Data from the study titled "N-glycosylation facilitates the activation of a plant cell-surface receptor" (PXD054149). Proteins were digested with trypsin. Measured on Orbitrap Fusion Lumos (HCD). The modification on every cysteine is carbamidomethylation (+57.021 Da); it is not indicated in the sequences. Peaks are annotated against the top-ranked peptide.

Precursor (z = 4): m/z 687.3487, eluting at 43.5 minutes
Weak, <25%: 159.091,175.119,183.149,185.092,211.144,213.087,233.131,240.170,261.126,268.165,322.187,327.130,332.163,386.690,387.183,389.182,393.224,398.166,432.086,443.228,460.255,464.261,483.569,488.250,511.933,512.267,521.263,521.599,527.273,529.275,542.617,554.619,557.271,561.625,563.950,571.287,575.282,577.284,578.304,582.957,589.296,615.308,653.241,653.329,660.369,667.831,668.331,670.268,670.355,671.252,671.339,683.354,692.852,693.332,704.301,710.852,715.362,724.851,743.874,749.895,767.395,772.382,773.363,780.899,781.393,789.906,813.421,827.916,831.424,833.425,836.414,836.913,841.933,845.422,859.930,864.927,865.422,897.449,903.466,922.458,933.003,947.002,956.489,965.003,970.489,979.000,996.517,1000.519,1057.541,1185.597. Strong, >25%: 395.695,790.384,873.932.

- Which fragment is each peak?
    175.119 y(1)
  322.187 y(2)
  393.224 y(3)
  464.261 y(4)
  578.304 y(5)
  693.332 y(6)
  790.384 y(7)
  395.695 y(7)++
  903.466 y(8)
  1000.519 y(9)
  1057.541 y(10)
  529.275 y(10)++
  1185.597 y(11)
  261.126 b(2)
  332.163 b(3)
  683.354 b(6)
  897.449 b(8)
  996.517 b(9)
  667.831 b(12)++
  724.851 b(13)++
  483.569 b(13)+++
  781.393 b(14)++
  521.263 b(14)+++
  845.422 b(15)++
  563.950 b(15)+++
  873.932 b(16)++
  582.957 b(16)+++
  922.458 b(17)++
  615.308 b(17)+++
  979.000 b(18)++
  773.363 y(7)-NH3
  386.690 y(7)-H2O++
  387.183 y(7)-NH3++
  443.228 y(8)-H2O++
  268.165 b(3)-CH4SO
  836.414 b(15)-H2O++
  836.913 b(15)-NH3++
  864.927 b(16)-H2O++
  865.422 b(16)-NH3++
  970.489 b(18)-NH3++
  233.131 a(2)
  183.149 int(PI-CO)
  185.092 int(PD-CO)
  211.144 int(PI)
  213.087 int(PD)
  327.130 int(PDN)
  398.166 int(PDNA)
  521.599 b(14)+++ M+1
  668.331 b(12)++ M+1

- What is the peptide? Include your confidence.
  {"M[Oxidation]LALTHVDVSHNNLQGPIPDNAAFR": 0.99}

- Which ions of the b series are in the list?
  b2, b3, b6, b8, b9, b12, b13, b14, b15, b16, b17 and b18.

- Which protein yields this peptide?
  MDIS1-interacting receptor like kinase 2 (MIK2, Q8VZG8), residues 645 to 669 (shared; other genes: 4).

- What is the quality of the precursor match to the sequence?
  Referenced to the computed m/z of 687.3487, the error is 0.0 ppm.